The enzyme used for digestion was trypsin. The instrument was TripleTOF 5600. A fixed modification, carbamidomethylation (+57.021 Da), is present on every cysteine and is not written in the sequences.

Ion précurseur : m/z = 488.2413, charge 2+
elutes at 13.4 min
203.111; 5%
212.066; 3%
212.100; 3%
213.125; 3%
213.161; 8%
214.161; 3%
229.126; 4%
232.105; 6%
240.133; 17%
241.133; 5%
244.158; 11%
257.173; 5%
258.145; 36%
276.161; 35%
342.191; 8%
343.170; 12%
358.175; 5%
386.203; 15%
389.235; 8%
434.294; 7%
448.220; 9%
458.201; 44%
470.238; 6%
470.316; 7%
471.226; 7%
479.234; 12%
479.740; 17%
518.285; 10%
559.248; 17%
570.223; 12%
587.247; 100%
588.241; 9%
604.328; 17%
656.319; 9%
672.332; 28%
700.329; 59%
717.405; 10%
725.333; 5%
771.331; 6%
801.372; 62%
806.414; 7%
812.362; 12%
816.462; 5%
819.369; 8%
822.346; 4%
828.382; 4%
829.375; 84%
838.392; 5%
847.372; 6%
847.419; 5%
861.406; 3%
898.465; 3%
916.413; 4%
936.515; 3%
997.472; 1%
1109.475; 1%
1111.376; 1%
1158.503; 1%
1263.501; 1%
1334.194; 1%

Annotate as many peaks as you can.
276.161 y2 +EK, 389.235 y3 +L, 518.285 y4 +E, 819.369 y7 +DAD, 343.170 b3 +RDA, 458.201 b4 +D, 587.247 b5 +E, 700.329 b6 +L, 829.375 b7 +E, 258.145 y2-H2O, 801.372 y7-H2O, 570.223 b5-NH3, 559.248 a5, 672.332 a6, 479.234 precursor-H2O²⁺

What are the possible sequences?
RDADELEK
Est. probability: 99%

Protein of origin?
Spectrin alpha, non-erythrocytic 1 (LOC110523261, A0A8C7WIL5), residues 59 to 66; it is shared, with other genes numbering 5.